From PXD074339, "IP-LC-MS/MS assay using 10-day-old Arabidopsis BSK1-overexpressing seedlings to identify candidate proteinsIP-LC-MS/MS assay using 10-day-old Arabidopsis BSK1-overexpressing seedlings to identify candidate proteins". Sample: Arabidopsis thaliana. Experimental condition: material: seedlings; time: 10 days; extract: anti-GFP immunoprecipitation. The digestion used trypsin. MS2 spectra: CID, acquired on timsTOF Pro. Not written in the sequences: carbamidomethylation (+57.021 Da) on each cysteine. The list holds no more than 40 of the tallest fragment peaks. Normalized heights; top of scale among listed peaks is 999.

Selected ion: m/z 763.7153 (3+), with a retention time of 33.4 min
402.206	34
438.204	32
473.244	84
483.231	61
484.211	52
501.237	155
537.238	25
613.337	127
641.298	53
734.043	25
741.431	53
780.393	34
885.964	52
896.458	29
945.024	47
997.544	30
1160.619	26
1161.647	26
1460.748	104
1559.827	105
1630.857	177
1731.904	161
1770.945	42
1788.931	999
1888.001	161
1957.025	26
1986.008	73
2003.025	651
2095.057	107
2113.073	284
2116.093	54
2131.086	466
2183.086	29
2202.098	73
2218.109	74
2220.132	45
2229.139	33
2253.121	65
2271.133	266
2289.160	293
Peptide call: no peptide assigned
Neutral mass: 2288.124 Da